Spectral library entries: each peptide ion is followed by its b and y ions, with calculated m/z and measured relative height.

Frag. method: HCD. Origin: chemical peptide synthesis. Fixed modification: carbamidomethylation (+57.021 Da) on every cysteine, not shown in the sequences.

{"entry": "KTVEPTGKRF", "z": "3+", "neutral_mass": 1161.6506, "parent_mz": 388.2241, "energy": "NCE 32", "peaks": [[166.0863, 1, "y1"], [225.6448, 1, "y3^2+"], [230.1499, 3, "b2"], [254.1555, 5, "y4^2+"], [304.6794, 3, "y5^2+"], [322.1874, 7, "y2"], [329.2183, 6, "b3"], [353.2057, 41, "y6^2+"], [417.7271, 5, "y7^2+"], [450.2823, 6, "y3"], [458.2609, 19, "b4"], [467.2613, 3, "y8^2+"], [507.3038, 64, "y4"], [517.7851, 10, "y9^2+"], [555.3137, 1, "b5"], [608.3515, 49, "y5"], [705.4042, 100, "y6"], [834.4468, 39, "y7"], [933.5153, 2, "y8"]]}

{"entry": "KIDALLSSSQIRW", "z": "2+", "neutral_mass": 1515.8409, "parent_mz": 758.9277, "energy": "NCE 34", "peaks": [[205.0972, 2, "y1"], [242.1863, 12, "b2"], [357.2133, 18, "b3"], [361.1983, 10, "y2"], [428.2504, 11, "b4"], [474.2823, 5, "y3"], [541.3344, 18, "b5"], [602.3409, 4, "y4"], [654.4185, 10, "b6"], [656.8828, 5, "b12^2+"], [689.3729, 11, "y5"], [741.4505, 3, "b7"], [776.4050, 26, "y6"], [863.4370, 100, "y7"], [976.5211, 96, "y8"], [1043.5731, 2, "b10"], [1089.6051, 48, "y9"], [1160.6422, 37, "y10"], [1275.6692, 72, "y11"], [1388.7533, 19, "y12"]]}

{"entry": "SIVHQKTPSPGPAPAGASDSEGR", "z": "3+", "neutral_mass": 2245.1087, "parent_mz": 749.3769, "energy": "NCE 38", "peaks": [[175.1190, 6, "y1"], [201.1234, 11, "b2"], [232.1404, 13, "y2"], [437.2507, 10, "b4"], [448.2150, 25, "y4"], [473.7149, 24, "y10^2+"], [489.7720, 2, "b9^2+"], [557.7598, 3, "y12^2+"], [563.2420, 4, "y5"], [565.3093, 11, "b5"], [566.8091, 3, "b11^2+"], [634.7969, 10, "y14^2+"], [650.2740, 11, "y6"], [650.8541, 3, "b13^2+"], [693.4042, 3, "b6"], [721.3111, 6, "y7"], [778.3326, 36, "y8"], [794.4519, 4, "b7"], [849.3697, 29, "y9"], [946.4225, 100, "y10"], [978.5367, 3, "b9"], [1017.4596, 12, "y11"], [1114.5123, 9, "y12"], [1171.5338, 11, "y13"], [1268.5865, 9, "y14"], [1452.6714, 3, "y16"]]}

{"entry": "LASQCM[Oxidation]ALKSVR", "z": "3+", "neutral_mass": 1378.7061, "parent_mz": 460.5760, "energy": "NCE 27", "peaks": [[175.1190, 3, "y1"], [185.1284, 18, "b2"], [272.1605, 2, "b3"], [274.1874, 1, "y2"], [361.2194, 7, "y3"], [410.7391, 1, "y7^2+"], [489.3144, 6, "y4"], [490.7544, 19, "y8^2+"], [554.7837, 10, "y9^2+"], [598.2997, 100, "y10^2+"], [602.3984, 2, "y5"], [633.8183, 60, "y11^2+"], [673.4355, 4, "y6"], [707.2851, 1, "b6"], [778.3222, 1, "b7"], [820.4709, 2, "y7"], [980.5016, 6, "y8"]]}

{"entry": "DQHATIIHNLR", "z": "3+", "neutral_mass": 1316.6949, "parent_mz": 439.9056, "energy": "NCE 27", "peaks": [[175.1190, 9, "y1"], [244.0928, 17, "b2"], [270.1561, 53, "y4^2+"], [288.2030, 7, "y2"], [326.6981, 18, "y5^2+"], [381.1517, 16, "b3"], [383.2401, 8, "y6^2+"], [402.2459, 57, "y3"], [433.7640, 15, "y7^2+"], [452.1888, 8, "b4"], [458.7354, 5, "b8^2+"], [469.2825, 46, "y8^2+"], [515.7569, 3, "b9^2+"], [537.8120, 68, "y9^2+"], [539.3049, 100, "y4"], [553.2365, 20, "b5"], [652.3889, 26, "y5"], [666.3206, 17, "b6"], [765.4730, 7, "y6"], [779.4046, 10, "b7"], [866.5207, 17, "y7"], [937.5578, 8, "y8"]]}

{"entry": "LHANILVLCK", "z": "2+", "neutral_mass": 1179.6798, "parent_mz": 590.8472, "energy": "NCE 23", "peaks": [[147.1128, 6, "y1"], [251.1503, 77, "b2"], [307.1435, 15, "y2"], [322.1874, 18, "b3"], [381.2371, 2, "b7^2+"], [420.2275, 15, "y3"], [436.2303, 5, "b4"], [437.7791, 2, "b8^2+"], [519.2960, 9, "y4"], [534.3051, 79, "y9^2+"], [549.3143, 13, "b5"], [632.3800, 13, "y5"], [662.3984, 9, "b6"], [745.4641, 6, "y6"], [761.4669, 14, "b7"], [859.5070, 24, "y7"], [874.5509, 9, "b8"], [930.5441, 100, "y8"], [1034.5815, 6, "b9"], [1067.6030, 1, "y9"]]}

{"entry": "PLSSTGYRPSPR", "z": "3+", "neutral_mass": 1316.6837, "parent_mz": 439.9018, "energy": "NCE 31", "peaks": [[175.1190, 3, "y1"], [211.1441, 5, "b2"], [228.6319, 1, "y4^2+"], [272.1717, 1, "y2"], [298.1761, 1, "b3"], [306.6824, 1, "y5^2+"], [359.2037, 1, "y3"], [388.2141, 1, "y6^2+"], [416.7249, 1, "y7^2+"], [456.2565, 9, "y4"], [467.2487, 2, "y8^2+"], [510.7647, 9, "y9^2+"], [523.7669, 1, "b10^2+"], [554.2807, 100, "y10^2+"], [610.8228, 68, "y11^2+"], [832.4424, 1, "y7"], [1020.5221, 1, "y9"], [1046.5265, 1, "b10"]]}

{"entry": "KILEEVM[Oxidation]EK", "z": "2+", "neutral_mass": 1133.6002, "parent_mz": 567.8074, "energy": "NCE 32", "peaks": [[147.1128, 9, "y1"], [242.1863, 13, "b2"], [276.1554, 6, "y2"], [355.2704, 6, "b3"], [423.1908, 19, "y3"], [430.2333, 1, "b7^2+"], [447.2179, 2, "y7^2+"], [484.3130, 2, "b4"], [522.2592, 14, "y4"], [613.3555, 3, "b5"], [651.3018, 18, "y5"], [712.4240, 5, "b6"], [780.3444, 31, "y6"], [859.4594, 3, "b7"], [893.4285, 100, "y7"], [988.5020, 4, "b8"], [1006.5125, 34, "y8"]]}

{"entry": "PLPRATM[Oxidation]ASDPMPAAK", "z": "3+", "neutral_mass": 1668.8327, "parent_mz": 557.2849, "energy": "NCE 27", "peaks": [[147.1128, 11, "y1"], [211.1441, 19, "b2"], [218.1499, 7, "y2"], [307.6702, 3, "y6^2+"], [386.2398, 9, "y4"], [392.2127, 4, "b7^2+"], [427.7313, 2, "b8^2+"], [528.7607, 7, "b10^2+"], [577.2872, 2, "b11^2+"], [614.3331, 24, "y6"], [726.8524, 2, "b14^2+"], [729.3600, 7, "y7"], [730.3552, 100, "y14^2+"], [762.3709, 1, "b15^2+"], [786.8973, 8, "y15^2+"], [816.3920, 2, "y8"], [887.4291, 2, "y9"], [1056.5143, 3, "b10"]]}

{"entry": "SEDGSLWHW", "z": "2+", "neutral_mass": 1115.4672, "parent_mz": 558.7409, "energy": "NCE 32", "peaks": [[205.0972, 79, "y1"], [217.0819, 80, "b2"], [332.1089, 14, "b3"], [342.1561, 100, "y2"], [528.2354, 35, "y3"], [641.3195, 17, "y4"], [728.3515, 16, "y5"], [785.3729, 33, "y6"], [900.3999, 97, "y7"]]}

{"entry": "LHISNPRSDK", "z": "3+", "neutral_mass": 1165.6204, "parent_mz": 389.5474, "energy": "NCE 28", "peaks": [[147.1128, 98, "y1"], [251.1503, 100, "b2"], [402.2039, 53, "y7^2+"], [458.7460, 96, "y8^2+"], [510.7647, 28, "b9^2+"], [803.4006, 41, "y7"]]}